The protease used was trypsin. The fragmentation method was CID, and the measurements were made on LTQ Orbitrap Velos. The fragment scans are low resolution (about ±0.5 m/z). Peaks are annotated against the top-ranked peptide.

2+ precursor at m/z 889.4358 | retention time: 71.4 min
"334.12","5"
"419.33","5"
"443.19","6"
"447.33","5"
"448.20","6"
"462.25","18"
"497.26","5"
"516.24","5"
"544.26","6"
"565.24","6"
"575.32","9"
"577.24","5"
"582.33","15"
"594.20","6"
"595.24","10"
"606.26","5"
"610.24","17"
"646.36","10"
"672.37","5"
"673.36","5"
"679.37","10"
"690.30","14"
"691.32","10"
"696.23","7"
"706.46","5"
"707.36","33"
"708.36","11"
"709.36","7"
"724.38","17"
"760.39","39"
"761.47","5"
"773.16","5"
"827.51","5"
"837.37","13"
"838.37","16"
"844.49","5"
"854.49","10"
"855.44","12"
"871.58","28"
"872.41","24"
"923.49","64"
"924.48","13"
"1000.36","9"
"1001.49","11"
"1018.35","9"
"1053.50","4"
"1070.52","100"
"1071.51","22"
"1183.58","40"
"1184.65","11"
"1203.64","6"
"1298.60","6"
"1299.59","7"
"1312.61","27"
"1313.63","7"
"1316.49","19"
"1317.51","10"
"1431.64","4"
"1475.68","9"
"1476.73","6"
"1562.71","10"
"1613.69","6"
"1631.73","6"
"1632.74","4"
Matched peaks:
462.25: y4
575.32: y5
646.36: y6
760.39: y7
923.49: y8
1070.52: y9
1183.58: y10
1312.61: y11
1475.68: y12
1562.71: y13
595.24: b5
855.44: b7
1018.35: b8
1203.64: b10
1316.49: b11
1431.64: b12
1631.73: b14
1053.50: y9-NH3
448.20: b4-H2O
577.24: b5-H2O
690.30: b6-H2O
837.37: b7-H2O
838.37: b7-NH3
1000.36: b8-H2O
1001.49: b8-NH3
1298.60: b11-H2O
1299.59: b11-NH3
1613.69: b14-H2O
761.47: y7 13C
924.48: y8 13C
1071.51: y9 13C
1184.65: y10 13C
1313.63: y11 13C
1317.51: b11 13C
1476.73: y12 13C
1632.74: b14 13C
Rank 1: NTSYEIFYNALDTVK, 99%
PTMs: none
Precursor error: +0.0 ppm
Matched intensity: 68%
Cleavages seen: 12 of 14
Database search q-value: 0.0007
Order not shown by the fragments: N1-T2, T13-V14